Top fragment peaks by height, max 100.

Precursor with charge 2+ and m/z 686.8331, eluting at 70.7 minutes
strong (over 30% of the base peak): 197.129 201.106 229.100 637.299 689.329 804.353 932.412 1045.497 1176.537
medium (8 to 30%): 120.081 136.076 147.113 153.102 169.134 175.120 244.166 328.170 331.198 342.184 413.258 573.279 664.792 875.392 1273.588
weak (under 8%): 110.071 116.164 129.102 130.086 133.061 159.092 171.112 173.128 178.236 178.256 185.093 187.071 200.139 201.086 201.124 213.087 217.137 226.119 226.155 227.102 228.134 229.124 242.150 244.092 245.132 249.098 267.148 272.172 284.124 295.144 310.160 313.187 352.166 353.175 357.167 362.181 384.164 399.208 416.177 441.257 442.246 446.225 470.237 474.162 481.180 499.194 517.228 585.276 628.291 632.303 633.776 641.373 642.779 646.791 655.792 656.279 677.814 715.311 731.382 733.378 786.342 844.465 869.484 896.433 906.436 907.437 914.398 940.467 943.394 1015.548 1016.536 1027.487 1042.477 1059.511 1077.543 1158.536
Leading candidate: VPMLGADGWDSPK (confident)
Mods: none | Formula: C61H93N15O19S | Calculated monoisotopic mass: 1371.6493 Da | Precursor mass error: +1.7 ppm | Cleavages seen: 12 of 12 | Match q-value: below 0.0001 | Observed mass: 1371.652 Da
Fragment annotation:
* 932.41 = y9
* 1045.50 = y10
* 637.30 = y12++
* 1176.54 = y11
* 229.10 = int. PM
* 804.35 = y7
* 201.11 = int. PM-CO
* 689.33 = y6
* 197.13 = b2
* 331.20 = y3
* 342.18 = int. PML
* 875.39 = y8
* 169.13 = a2
* 244.17 = y2
* 328.17 = b3
* 413.26 = a4
* 147.11 = y1
* 1273.59 = y12
* 217.14 = int. ML-CO
* 129.10 = y1-H2O
* 441.26 = b4
* 1027.49 = y10-H2O
* 310.16 = b3-H2O
* 914.40 = y9-H2O
* 446.23 = y4
* 632.30 = y5
* 628.29 = y12-H2O++
* 399.21 = int. PMLG
* 1158.54 = y11-H2O
* 130.09 = y1-NH3
* 245.13 = int. ML
* 242.15 = int. LGA
* 226.16 = y2-H2O
* 159.09 = imm W
* 187.07 = int. AD
* 786.34 = y7-H2O
* 313.19 = y3-H2O
* 474.16 = int. DGWD
* 1042.48 = b10
* 171.11 = int. LG
* 185.09 = int. SP
* 244.09 = int. GAD

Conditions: The biological source of the sample is Moorella thermoacetica ATCC 39073. The sample: strain: ATCC 39073. Proteolysis was carried out with trypsin. Fragmentation: HCD; instrument: Orbitrap Fusion Lumos.